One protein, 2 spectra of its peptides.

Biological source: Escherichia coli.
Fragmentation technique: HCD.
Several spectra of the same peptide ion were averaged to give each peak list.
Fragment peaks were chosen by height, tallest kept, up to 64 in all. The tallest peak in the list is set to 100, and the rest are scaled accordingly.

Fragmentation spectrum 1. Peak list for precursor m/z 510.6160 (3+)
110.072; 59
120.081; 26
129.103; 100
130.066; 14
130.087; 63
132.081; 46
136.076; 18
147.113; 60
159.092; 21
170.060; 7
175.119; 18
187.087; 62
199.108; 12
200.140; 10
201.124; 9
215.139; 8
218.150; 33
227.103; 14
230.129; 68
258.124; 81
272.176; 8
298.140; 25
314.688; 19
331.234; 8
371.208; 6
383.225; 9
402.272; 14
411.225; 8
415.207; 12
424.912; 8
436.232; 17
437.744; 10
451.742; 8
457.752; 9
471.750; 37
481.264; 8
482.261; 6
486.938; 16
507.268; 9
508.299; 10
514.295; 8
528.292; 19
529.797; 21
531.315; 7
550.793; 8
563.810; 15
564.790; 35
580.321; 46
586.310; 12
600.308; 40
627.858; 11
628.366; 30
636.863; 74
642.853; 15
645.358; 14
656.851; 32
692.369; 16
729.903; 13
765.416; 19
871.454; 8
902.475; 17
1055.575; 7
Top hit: AWLTHRHPEALAK
Confidence: 0.99
Ions assigned:
m/z 129.103: y1-H2O
m/z 258.124: b2
m/z 636.863: y11^2
m/z 230.129: a2
m/z 130.087: y1-NH3
m/z 147.113: y1
m/z 110.072: imm(H)
m/z 580.321: y10^2
m/z 600.308: b10^2
m/z 564.790: b9^2
m/z 218.150: y2
m/z 656.851: b11^2
m/z 628.366: y6
m/z 298.140: int PEA
m/z 159.092: imm(W)
m/z 529.797: y9^2
m/z 314.688: y6^2
m/z 765.416: b6
m/z 902.475: b7
m/z 692.369: b12^2
m/z 486.938: y12^3
m/z 227.103: int PE
m/z 402.272: y4
m/z 729.903: y12^2
m/z 199.108: int PE-CO
m/z 627.858: y11-H2O^2
m/z 200.140: y2-H2O
m/z 508.299: int LTHR
m/z 201.124: y2-NH3
m/z 331.234: y3
m/z 411.225: int PEAL
m/z 424.912: y11^3
m/z 215.139: int LT
m/z 451.742: b7^2
m/z 531.315: y5
m/z 482.261: int PEALA
m/z 371.208: b3

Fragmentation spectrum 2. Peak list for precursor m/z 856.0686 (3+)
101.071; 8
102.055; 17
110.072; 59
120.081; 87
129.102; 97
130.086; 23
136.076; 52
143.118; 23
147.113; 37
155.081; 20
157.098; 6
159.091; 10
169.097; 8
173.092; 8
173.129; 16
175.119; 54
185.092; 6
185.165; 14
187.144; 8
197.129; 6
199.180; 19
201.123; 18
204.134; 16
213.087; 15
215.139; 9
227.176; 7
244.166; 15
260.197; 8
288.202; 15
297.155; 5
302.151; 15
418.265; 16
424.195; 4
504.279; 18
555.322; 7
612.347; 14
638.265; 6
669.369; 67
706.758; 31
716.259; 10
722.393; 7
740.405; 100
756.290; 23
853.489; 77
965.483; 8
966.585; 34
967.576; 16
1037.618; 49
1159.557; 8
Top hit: ATFGNM[Oxidation]GM[Oxidation]NDEETVALIAGGHTLGK
Confidence: 0.99
Ions assigned:
m/z 740.405: y8
m/z 129.102: y1-H2O
m/z 120.081: imm(F)
m/z 853.489: y9
m/z 669.369: y7
m/z 110.072: imm(H)
m/z 1037.618: y11
m/z 147.113: y1
m/z 130.086: y1-NH3
m/z 155.081: b2-H2O
m/z 199.180: int LI-CO
m/z 201.123: y4-NH3^2
m/z 102.055: imm(E)
m/z 204.134: y2
m/z 418.265: y4
m/z 302.151: b3-H2O
m/z 612.347: y6
m/z 215.139: int TL
m/z 187.144: int TL-CO
m/z 173.092: b2
m/z 722.393: y8-H2O
m/z 227.176: int LI
m/z 555.322: y5
m/z 197.129: int TL-H2O
m/z 638.265: b6

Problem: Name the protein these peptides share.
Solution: Catalase-peroxidase (katG, P13029).

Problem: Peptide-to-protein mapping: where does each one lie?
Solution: AWLTHRHPEALAK (202-214), ATFGNMGMNDEETVALIAGGHTLGK (247-271).

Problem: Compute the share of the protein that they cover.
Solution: 38 of 726 residues (5%).